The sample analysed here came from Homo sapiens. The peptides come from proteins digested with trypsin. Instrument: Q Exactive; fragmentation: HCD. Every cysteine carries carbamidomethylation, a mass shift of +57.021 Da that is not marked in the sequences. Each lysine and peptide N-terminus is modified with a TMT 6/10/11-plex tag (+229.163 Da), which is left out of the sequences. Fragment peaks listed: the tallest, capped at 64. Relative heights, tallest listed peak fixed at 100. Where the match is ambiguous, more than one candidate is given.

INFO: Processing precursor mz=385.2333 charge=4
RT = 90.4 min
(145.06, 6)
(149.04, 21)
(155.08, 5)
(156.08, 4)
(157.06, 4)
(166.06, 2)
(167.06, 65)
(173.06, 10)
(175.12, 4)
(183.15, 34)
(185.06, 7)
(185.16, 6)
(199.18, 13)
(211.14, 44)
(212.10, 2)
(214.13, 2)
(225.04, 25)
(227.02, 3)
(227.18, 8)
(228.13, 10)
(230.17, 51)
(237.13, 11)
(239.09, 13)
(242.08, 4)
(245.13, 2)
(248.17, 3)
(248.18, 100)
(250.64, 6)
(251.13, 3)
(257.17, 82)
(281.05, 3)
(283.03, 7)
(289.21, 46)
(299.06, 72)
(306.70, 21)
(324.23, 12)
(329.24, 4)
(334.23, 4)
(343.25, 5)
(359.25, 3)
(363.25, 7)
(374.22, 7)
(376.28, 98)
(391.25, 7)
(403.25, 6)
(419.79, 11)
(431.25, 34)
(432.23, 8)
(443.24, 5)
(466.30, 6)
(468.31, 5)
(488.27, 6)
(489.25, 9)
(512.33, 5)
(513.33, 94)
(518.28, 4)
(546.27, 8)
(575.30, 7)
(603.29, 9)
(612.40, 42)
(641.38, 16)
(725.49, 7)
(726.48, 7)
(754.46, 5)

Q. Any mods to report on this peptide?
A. Negative.

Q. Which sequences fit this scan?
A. GDSGGPLIVHK, near certain

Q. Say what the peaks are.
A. 212.10 int(GGP), 230.17 cleaved tag, 257.17 y2²⁺, 306.70 y3²⁺, 324.23 int(PLI), 359.25 y1-NH3, 363.25 y4²⁺, 374.22 a2, 376.28 y1, 419.79 y5²⁺, 468.31 y6²⁺, 489.25 b3, 513.33 y2, 518.28 a4, 546.27 b4, 575.30 a5, 603.29 b5, 612.40 y3, 725.49 y4

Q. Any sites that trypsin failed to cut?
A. Missed sites: 0.

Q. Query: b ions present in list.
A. b3, b4 and b5.

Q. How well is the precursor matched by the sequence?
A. The deviation from the calculated m/z of 385.2330 is +0.7 ppm.

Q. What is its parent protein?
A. Complement factor B (CFB, P00751), residues 697 to 707.